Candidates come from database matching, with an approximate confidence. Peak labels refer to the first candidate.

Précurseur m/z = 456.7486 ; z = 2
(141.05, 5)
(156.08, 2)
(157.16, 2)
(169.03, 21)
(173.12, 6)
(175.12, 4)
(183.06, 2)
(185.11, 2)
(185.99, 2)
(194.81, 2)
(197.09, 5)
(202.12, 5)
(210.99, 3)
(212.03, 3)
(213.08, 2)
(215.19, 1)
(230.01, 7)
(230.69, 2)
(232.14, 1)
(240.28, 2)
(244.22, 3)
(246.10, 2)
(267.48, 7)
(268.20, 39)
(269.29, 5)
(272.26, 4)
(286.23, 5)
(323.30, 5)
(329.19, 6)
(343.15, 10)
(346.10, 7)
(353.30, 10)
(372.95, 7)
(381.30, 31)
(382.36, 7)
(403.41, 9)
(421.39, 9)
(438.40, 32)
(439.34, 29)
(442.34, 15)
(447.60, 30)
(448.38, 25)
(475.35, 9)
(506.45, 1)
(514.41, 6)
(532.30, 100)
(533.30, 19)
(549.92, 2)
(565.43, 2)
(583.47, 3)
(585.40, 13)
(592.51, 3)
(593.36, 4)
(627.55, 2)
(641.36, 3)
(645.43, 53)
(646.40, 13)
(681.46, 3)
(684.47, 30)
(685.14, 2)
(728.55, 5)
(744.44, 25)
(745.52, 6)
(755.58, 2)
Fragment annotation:
* 141.05 = a(2)
* 169.03 = b(2)
* 175.12 = y(1)
* 268.20 = b(3)
* 329.19 = y(3)-NH3
* 346.10 = y(3)
* 353.30 = a(4)
* 381.30 = b(4)
* 382.36 = b(4) 13C
* 438.40 = b(5)
* 447.60 = precursor-H2O++
* 475.35 = y(4)
* 514.41 = y(5)-H2O
* 532.30 = y(5)
* 533.30 = y(5) 13C
* 645.43 = y(6)
* 646.40 = y(6) 13C
* 681.46 = b(7)
* 744.44 = y(7)
* 745.52 = y(7) 13C
Sequence: (+26)-AAVLGENGR
P(correct): 90%
Alternatives: none close
Modified residues: an acetaldehyde adduct on the N-terminus | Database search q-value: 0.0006 | Source protein: RNA-binding protein Raly (RALY, Q9UKM9) | Protein's organism: Homo sapiens | Measured neutral mass: 911.483 Da | Residues the ladder does not order: A1-A2

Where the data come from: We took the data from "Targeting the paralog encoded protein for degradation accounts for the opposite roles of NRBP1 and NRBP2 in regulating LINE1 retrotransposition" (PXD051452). In terms of species, the sample is from Homo sapiens. Conditions of this sample: strain: MCF-7; material: cells; extract: immunoprecipitate, in-gel trypsin digest. The peptides come from proteins digested with trypsin. Fragment m/z values are accurate only to about 0.5.